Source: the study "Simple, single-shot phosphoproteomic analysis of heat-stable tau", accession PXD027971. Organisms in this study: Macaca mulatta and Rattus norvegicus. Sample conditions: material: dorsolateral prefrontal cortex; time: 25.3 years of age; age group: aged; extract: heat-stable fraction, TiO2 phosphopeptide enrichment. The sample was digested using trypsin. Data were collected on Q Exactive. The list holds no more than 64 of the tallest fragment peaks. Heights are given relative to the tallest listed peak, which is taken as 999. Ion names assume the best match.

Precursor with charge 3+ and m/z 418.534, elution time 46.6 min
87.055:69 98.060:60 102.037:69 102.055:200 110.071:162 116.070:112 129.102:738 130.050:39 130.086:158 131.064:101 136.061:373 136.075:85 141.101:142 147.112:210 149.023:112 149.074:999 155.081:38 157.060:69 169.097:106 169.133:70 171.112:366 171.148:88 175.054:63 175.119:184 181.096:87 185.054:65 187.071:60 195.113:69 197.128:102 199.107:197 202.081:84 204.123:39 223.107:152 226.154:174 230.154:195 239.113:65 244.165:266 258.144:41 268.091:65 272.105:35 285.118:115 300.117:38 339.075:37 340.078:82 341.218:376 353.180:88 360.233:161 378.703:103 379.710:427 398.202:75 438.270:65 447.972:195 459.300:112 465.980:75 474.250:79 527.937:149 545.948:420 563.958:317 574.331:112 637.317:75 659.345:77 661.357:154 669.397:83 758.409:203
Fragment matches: [(87.06, "imm. N"), (129.10, "y1-18"), (130.09, "y1-17"), (147.11, "y1"), (185.05, "b2-17"), (202.08, "b2"), (230.15, "y4^2"), (285.12, "b3-98"), (300.12, "PSD internal"), (360.23, "y3"), (379.71, "y7^2"), (398.20, "b4-98"), (459.30, "y4"), (574.33, "y5"), (661.36, "y6"), (758.41, "y7")]
Match: SNT(+79.97)LPSDVGRK
P(correct): 95%
Modifications: phosphorylation on T3; Elemental formula: C48H85N16O21P; Calculated monoisotopic mass: 1252.5813 Da; Bonds covered: 7 of 10; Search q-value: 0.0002; Measured neutral mass: 1252.580 Da; Stretches of unproven order: S1-N2, T3-L4, G9-R10